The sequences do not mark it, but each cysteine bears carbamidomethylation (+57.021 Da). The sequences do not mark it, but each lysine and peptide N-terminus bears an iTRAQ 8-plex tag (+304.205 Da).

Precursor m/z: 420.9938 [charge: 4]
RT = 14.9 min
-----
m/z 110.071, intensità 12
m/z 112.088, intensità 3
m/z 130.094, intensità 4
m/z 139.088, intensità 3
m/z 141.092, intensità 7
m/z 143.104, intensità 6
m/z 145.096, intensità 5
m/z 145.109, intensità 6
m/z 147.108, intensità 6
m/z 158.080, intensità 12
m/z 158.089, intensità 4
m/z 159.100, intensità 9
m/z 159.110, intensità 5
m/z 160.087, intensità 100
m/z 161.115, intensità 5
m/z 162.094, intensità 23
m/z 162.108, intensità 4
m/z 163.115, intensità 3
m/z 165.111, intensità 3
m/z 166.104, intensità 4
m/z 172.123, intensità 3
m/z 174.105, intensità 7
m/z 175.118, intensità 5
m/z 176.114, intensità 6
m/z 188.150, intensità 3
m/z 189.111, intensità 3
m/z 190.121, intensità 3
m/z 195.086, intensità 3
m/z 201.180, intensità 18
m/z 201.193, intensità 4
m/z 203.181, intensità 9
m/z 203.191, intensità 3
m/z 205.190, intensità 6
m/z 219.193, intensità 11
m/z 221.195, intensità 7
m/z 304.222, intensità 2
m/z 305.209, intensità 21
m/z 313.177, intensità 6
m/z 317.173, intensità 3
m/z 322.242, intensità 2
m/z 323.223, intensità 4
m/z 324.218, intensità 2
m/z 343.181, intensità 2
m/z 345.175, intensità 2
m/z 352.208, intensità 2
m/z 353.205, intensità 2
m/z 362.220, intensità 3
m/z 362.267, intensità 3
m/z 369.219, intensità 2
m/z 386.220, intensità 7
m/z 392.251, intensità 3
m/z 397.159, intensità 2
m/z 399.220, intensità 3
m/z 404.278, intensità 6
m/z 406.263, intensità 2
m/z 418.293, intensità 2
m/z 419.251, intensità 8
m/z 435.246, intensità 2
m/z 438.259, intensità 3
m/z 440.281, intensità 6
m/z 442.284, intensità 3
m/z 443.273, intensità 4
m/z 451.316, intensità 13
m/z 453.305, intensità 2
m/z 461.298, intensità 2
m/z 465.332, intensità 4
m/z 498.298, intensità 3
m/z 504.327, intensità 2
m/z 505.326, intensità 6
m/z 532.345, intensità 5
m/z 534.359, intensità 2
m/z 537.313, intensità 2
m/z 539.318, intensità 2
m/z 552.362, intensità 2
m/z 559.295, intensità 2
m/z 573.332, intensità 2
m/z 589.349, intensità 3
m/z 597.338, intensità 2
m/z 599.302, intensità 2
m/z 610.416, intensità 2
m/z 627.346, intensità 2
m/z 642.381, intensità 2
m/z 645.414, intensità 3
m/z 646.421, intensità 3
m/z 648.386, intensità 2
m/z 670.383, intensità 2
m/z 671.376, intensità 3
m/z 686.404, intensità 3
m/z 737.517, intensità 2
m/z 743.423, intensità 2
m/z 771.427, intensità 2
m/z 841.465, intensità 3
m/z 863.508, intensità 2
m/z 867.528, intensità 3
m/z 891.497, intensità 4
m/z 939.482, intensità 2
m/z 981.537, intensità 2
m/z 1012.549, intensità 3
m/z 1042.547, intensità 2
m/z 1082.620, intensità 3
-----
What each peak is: immonium H = 110.071, cleaved tag = 305.209, b4^2 = 386.220, b1 = 404.278, y1 = 451.316, b2 = 505.326, b3 = 642.381, b4 = 771.427
Sequences that fit:
1. VTHELQAM[+15.9949]K 90%
Mods: oxidation on M8
Calculated mass: 1679.9490 Da
From protein: 26S proteasome regulatory subunit 6A (Psmc3, O88685)
Protein positions: 65-73
Neutral mass: 1679.946 Da
Order taken from the database: L5-M8

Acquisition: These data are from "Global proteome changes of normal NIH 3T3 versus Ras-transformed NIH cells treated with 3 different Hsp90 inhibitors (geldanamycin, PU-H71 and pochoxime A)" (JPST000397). In terms of species, the sample is from Mus musculus. Recorded for this sample: material: cultured fibroblast cells; time: 24 h treatment; medium: DMEM with 10% fetal bovine serum; mixed in run: normal NIH-3T3 and Ras-transformed NIH-3T3 cells treated with vehicle (DMSO), geldanamycin, PU-H71 or pochoxime A. Proteins were digested with trypsin. Measured on TripleTOF 5600.